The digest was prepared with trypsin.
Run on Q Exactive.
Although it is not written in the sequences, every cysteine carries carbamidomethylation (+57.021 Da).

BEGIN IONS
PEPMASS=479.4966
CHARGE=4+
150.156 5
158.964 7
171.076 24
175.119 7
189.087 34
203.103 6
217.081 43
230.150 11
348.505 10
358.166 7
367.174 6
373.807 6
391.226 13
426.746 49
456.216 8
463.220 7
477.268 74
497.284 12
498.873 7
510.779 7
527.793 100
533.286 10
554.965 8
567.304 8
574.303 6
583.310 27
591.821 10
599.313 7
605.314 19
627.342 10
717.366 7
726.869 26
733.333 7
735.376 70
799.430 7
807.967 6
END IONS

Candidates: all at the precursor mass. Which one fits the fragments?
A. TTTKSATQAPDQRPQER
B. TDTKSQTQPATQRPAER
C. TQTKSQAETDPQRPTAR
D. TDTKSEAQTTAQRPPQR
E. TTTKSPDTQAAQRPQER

D - TDTKSEAQTTAQRPPQR.

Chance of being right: 99%
Marked peaks: y1 (175.119) | a2 (189.087) | TT internal (203.103) | b2 (217.081) | TK internal (230.150) | b7-H2O++ (358.166) | b7++ (367.174) | y6++ (391.226) | y7++ (426.746) | y8++ (477.268) | y4 (497.284) | y9++ (527.793) | y14+++ (533.286) | y10-NH3++ (583.310) | y10++ (591.821) | y16+++ (605.314) | y11++ (627.342) | y13-NH3++ (726.869) | b7 (733.333) | y13++ (735.376) | y14++ (799.430)